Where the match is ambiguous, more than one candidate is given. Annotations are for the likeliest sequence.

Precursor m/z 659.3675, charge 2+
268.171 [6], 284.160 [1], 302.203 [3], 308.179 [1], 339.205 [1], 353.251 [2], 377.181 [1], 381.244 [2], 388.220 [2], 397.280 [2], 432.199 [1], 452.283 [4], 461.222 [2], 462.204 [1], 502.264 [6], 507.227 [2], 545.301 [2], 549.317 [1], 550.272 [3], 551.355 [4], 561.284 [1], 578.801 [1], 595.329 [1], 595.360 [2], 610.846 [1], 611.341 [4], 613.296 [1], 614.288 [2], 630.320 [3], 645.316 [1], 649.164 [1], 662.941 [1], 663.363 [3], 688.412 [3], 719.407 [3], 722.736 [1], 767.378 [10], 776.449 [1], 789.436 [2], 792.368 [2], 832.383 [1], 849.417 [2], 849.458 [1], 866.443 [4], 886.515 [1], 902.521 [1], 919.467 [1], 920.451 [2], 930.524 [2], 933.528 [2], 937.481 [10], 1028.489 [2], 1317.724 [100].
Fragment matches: 388.220 -> y4; 502.264 -> y5 +N; 630.320 -> y6 +Q; 767.378 -> y7 +H; 866.443 -> y8 +V; 937.481 -> y9 +A; 610.846 -> y12^2 +GLI; 381.244 -> b4; 452.283 -> b5 +A; 551.355 -> b6 +V; 688.412 -> b7 +H; 930.524 -> b9 +QN; 613.296 -> y6-NH3; 849.417 -> y8-NH3; 919.467 -> y9-H2O; 920.451 -> y9-NH3; 353.251 -> a4; 902.521 -> a9; 1317.724 -> precursor; 397.280 -> int LIAV
Match: PGLIAVHQNPSGK
Match confidence: confident, 99%
PTMs: none
Calculated mass: 1316.7201 Da
Matched intensity: 73%
Bonds covered: 7 of 12
Taxon: Akkermansia muciniphila
Observed mass: 1316.720 Da
Specificity: one end was not made by the enzyme

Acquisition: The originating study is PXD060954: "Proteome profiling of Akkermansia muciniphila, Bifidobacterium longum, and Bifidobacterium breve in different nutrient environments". This sample is of Akkermansia muciniphila ATCC BAA-835 origin. The sample: strain: ATCC BAA-835; treatment: monoculture; medium: BHI base medium; material: cell pellet; time: 24 h. Digestion: trypsin. The measurements were made on timsTOF Pro.